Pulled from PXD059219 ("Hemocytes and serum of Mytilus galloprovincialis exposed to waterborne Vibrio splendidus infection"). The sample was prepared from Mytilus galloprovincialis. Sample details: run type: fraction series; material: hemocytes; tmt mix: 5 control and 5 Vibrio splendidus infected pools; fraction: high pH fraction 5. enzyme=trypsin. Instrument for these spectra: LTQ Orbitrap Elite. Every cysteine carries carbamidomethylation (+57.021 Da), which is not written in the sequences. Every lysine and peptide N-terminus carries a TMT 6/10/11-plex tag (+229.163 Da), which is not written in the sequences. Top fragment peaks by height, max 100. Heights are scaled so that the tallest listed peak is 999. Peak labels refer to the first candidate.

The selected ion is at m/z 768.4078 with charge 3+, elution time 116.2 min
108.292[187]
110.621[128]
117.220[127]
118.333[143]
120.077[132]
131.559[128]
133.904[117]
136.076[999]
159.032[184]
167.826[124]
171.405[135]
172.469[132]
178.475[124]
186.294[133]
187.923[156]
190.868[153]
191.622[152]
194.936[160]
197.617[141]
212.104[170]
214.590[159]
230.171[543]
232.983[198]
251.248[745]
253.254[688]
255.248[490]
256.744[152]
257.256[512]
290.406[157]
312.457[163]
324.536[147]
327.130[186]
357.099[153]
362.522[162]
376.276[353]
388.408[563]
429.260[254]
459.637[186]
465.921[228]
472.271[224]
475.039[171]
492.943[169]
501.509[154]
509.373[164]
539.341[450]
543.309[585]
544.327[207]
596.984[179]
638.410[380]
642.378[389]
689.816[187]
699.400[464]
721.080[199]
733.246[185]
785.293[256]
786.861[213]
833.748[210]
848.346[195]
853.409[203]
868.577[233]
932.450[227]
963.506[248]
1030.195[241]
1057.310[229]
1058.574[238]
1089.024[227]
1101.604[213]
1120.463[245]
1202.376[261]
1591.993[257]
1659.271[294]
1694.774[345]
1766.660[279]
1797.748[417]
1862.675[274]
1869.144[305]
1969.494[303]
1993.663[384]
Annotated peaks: 376.276: y1 +K | 539.341: y2 +Y | 638.410: y3 +V | 472.271: b3 +GAN | 543.309: b4 +A | 642.378: b5 +V | 699.400: b6 +G | 963.506: b8 +YT | 327.130: internal PDN | 136.076: imm(Y) | 230.171: cleaved tag
Shortlist:
#1 GANAVGYTNYPDNVVYK, near certain
PTMs: only the fixed ones
Calculated mass: 2302.1999 Da
Mass error: +0.7 ppm
Share of listed intensity explained: 24%
Bond coverage: 8 of 16
Neutral mass: 2302.202 Da